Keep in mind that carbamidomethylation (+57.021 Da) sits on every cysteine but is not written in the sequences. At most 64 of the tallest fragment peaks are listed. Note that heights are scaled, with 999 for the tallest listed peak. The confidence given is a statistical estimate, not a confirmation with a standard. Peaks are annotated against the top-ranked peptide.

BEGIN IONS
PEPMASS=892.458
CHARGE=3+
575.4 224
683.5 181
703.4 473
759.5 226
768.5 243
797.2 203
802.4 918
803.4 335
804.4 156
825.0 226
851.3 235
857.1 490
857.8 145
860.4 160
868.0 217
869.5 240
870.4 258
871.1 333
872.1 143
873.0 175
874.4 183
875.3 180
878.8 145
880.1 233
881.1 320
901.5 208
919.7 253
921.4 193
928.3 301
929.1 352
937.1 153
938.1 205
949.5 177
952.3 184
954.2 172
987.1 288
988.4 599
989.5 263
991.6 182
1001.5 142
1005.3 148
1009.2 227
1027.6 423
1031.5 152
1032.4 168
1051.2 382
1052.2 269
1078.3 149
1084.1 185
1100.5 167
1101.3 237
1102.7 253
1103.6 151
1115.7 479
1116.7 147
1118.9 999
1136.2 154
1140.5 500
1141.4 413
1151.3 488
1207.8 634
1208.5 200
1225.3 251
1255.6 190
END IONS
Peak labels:
* 575.4 = y5
* 703.4 = y6 +Q
* 802.4 = y7 +V
* 901.5 = y8 +V
* 988.4 = y9 +S
* 825.0 = y15 2+
* 860.4 = y16 2+ +A
* 1225.3 = y23 2+
* 869.5 = b8
* 1027.6 = b10 +SA
* 1255.6 = b12 +LD
* 987.1 = b19 2+
* 1051.2 = b20 2+ +Q
* 1115.7 = b21 2+ +E
* 1151.3 = b22 2+ +A
* 1207.8 = b23 2+ +L
* 768.5 = y14 2+ or b7
* 803.4 = y7 iso1
* 989.5 = y9 iso1
Peptide matches:
- ILLLDEATSALDTDSESVVQEALDK (prob. 99%)
Mods: none
Calculated monoisotopic mass: 2674.3437 Da
Bonds covered: 13 of 24
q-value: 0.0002
Order not shown by the fragments: L3-T8, L11-D12, T13-E16, D24-K25

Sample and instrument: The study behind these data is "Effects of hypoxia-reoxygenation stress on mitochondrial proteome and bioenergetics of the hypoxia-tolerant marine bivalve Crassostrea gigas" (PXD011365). Organism: Magallana gigas. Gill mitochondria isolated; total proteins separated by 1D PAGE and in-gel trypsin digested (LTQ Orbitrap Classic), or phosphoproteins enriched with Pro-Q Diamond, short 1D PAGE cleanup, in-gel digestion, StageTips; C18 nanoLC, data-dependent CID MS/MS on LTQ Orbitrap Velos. Sample conditions: material: gill mitochondria; extract: phosphoprotein-enriched mitochondrial proteins. Proteolysis was carried out with trypsin. Fragments were measured at unit resolution, so match them within 0.5 m/z.